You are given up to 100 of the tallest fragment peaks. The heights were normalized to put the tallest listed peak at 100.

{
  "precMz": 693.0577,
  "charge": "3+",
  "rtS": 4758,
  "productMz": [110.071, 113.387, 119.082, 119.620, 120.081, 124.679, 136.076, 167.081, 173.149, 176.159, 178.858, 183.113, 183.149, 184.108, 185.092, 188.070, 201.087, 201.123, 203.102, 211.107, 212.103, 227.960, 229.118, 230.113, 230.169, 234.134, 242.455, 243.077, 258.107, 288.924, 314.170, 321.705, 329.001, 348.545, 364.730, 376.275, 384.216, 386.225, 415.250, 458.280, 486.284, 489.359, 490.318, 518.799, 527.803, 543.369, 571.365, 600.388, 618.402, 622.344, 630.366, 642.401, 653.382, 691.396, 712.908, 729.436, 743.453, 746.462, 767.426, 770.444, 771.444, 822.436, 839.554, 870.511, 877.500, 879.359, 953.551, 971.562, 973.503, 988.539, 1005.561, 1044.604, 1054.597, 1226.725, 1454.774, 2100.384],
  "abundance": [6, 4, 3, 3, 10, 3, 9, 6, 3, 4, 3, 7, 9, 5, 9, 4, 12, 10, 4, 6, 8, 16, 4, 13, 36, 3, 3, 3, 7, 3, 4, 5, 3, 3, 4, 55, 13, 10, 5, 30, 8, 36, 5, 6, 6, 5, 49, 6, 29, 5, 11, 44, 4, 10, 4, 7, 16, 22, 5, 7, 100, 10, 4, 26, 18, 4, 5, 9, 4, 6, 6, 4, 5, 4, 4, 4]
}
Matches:
  (tmt)-K(succ)LAEVTTQMQEIK(tmt), 0.90
Molecular formula: C85[13C]8H159N19[15N]2O29S | Calculated mass: 2076.1542 Da | Precursor mass error: -1.4 ppm | Bond coverage: 12 of 12 | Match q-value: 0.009 | Measured neutral mass: 2076.151 Da | Residues whose order the peaks leave open: none
Fragment assignments: {"183.11": "internal VT-H2O", "185.09": "internal TT-H2O", "201.09": "internal AE", "201.12": "internal VT", "203.10": "internal TT", "211.11": "internal EV-H2O", "212.10": "internal TQ-H2O", "229.12": "internal EV", "230.11": "internal TQ", "230.17": "whole tag", "258.11": "internal QE", "314.17": "internal LAE", "321.71": "b3++", "364.73": "y4-H2O++", "376.28": "y1", "386.23": "b4++", "458.28": "b1", "486.28": "b6++", "489.36": "y2", "527.80": "b7-H2O++", "543.37": "a2", "571.37": "b2", "600.39": "y3-H2O", "618.40": "y3", "642.40": "b3", "729.44": "y4-NH3", "743.45": "a4", "746.46": "y4", "771.44": "b4", "870.51": "b5", "877.50": "y5", "953.55": "b6-H2O", "971.56": "b6", "988.54": "y6-NH3", "1005.56": "y6", "1054.60": "b7-H2O"}

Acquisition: Source organism: Drosophila melanogaster. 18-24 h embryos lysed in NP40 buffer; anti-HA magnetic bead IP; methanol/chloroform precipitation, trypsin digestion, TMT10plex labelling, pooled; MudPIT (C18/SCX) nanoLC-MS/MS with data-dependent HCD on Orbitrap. Proteolysis was carried out with trypsin. Spectra from Orbitrap Fusion, fragmentation method HCD.